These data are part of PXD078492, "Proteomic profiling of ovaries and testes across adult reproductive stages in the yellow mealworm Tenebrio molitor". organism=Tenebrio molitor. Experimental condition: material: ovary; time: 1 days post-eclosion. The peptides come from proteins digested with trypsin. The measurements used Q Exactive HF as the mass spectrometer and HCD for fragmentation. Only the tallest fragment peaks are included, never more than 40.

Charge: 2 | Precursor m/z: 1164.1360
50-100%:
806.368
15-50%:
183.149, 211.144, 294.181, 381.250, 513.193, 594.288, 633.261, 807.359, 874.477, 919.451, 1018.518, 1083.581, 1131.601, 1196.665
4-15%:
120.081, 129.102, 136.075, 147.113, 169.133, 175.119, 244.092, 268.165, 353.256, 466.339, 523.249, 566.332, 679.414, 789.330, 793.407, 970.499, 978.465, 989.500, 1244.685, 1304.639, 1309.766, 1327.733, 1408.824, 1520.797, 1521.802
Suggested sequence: LPIGLGQQFEIIVLPDANDFK
Probability: 99%
Other possibilities: none found
Modifications: none
Precursor error: +0.1 ppm
Matched intensity: 69%
Order not fixed by the main ion series: L1-P2, I3-G4, L5-Q7, F9-E10, P15-D16, N18-D19
Explained peaks:
- y7+, 806.368
- y8+, 919.451
- y5+, 594.288
- y9+, 1018.518
- b4+, 381.250
- y10+, 1131.601
- b10+, 1083.581
- b11+, 1196.665
- int(PDAND), 513.193
- b2+, 211.144
- y2+, 294.181
- a2+, 183.149
- y1-H2O+, 129.102
- int(PIG), 268.165
- y11+, 1244.685
- y13+ 13C, 1521.802
- Imm-F, 120.081
- b13+, 1408.824
- a4+, 353.256
- y13+, 1520.797
- y1+, 147.113
- int(PIGLGQ), 566.332
- y4+, 523.249
- b7+, 679.414